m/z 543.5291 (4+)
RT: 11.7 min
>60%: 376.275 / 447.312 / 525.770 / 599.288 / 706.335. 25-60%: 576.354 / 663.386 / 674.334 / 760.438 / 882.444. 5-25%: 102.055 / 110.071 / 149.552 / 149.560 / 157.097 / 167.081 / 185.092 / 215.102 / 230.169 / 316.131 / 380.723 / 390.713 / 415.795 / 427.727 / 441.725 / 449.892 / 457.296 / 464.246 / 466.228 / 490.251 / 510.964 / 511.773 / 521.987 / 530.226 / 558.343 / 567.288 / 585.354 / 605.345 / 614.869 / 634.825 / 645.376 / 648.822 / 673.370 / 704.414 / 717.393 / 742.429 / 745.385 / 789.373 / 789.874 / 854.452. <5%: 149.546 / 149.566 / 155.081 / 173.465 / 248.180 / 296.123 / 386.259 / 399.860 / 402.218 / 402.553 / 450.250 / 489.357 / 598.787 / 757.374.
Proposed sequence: (tmt)-VGAQC(cam)HPAM(ox)VDPSEAK(tmt) (0.99)
Modifications: a TMT 6/10/11-plex tag on the N-terminus, carbamidomethylation on C5, oxidation on M9 and a TMT 6/10/11-plex tag on K16
Elemental formula: C86[13C]8H153N23[15N]2O29S2
Bond coverage: 14 of 15
From protein: Dienelactone hydrolase domain-containing protein (CTHT_0013300, G0S1E4)
Residues: 252-267
Organism: Chaetomium thermophilum
Observed mass: 2170.087 Da
Peak labels: 706.335: b11++ | 447.312: y2 | 599.288: b9++ | 525.770: b8++ | 376.275: y1 | 576.354: y3 | 663.386: y4 | 882.444: b6 | 760.438: y5 | 648.822: b10++ | 745.385: b5 | 441.725: b6++ | 530.226: internal PAM(ox)VD | 380.723: y5++ | 230.169: cleaved tag | 789.874: b13-H2O++ 13C | 789.373: b13-H2O++ | 854.452: a6 | 316.131: internal PAM(ox) | 157.097: internal PS-CO | 645.376: y4-H2O | 742.429: y5-H2O | 585.354: b4 | 558.343: y3-H2O | 185.092: internal PS | 110.071: Imm-H | 457.296: b3 | 167.081: internal PS-H2O | 102.055: Imm-E | 490.251: b7++ | 215.102: internal VD | 717.393: a5 | 386.259: b2

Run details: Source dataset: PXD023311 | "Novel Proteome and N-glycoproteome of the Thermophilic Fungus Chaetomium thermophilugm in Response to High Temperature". The origin of the sample is Thermochaetoides thermophila. The sample: strain: CGMCC 3.17990; material: mycelium; medium: CCM medium; time: 3 days growth; temperature: 30, 50 and 55 °C mixed in one TMT set; fraction: 11. The digesting enzyme was trypsin. Fragment spectra were generated by HCD and measured on Q Exactive Plus.